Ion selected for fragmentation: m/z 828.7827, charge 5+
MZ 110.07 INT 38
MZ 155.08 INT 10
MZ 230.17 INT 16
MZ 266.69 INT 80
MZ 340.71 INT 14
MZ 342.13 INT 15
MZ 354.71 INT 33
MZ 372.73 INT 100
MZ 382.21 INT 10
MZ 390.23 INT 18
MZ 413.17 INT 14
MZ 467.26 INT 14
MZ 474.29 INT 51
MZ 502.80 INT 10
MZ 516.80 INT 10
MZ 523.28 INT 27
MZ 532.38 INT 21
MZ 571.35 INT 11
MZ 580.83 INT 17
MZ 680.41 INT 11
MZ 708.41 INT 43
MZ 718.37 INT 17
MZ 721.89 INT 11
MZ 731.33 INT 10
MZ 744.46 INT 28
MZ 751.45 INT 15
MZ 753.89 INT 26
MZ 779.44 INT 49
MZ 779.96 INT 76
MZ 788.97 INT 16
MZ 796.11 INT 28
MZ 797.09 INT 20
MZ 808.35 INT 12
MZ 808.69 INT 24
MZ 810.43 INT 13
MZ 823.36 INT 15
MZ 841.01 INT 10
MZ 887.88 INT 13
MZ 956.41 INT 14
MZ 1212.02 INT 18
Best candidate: (+229.16)-MLPHAPGVQM(+15.99)QAIPEDAVHEDS(+79.97)GDEDGEDPDK(+229.16)R
Est. probability: 99%
Runners-up: none
Calculated mass: 4138.8655 Da
Precursor error: +2.8 ppm
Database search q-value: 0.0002
Fragment assignments:
y(4) 2+	372.73
y(2) 2+	266.69
b(2)	474.29
b(5)	779.44
b(4)	708.41
imm(H)	110.07
b(4) 2+	354.71
y(4)	744.46
y(7) 2+	523.28
b(12) 2+	753.89
y(2)	532.38
b(5) 2+	390.23
y(20)-H3PO4 2+	1212.02
b(9) 2+	580.83
b(11) 2+	718.37
intact tag	230.17
y(13)-H3PO4 2+	823.36
a(5)	751.45
internal PED	342.13
internal PEDA	413.17
y(15)-H3PO4 2+	956.41
b(7) 2+	467.26
y(14)-H3PO4 2+	887.88
b(13) 2+	810.43
b(3)	571.35
a(4)	680.41
internal PGVQ	382.21
internal PG	155.08
y(11) 2+	731.33
b(8) 2+	516.80
y(20) 3+	841.01

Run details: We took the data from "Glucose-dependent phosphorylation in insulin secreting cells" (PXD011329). Material from Rattus norvegicus was analysed. Sample details: strain: INS-1E; material: cell lysate; medium: Krebs-Ringer bicarbonate HEPES buffer; extract: TiO2 phosphopeptide-enriched; multiplexed conditions: high glucose 16.7 mM and low glucose 2.5 mM at 5, 30 and 60 min. The peptides come from proteins digested with trypsin. The peptides were measured on LTQ Orbitrap Elite.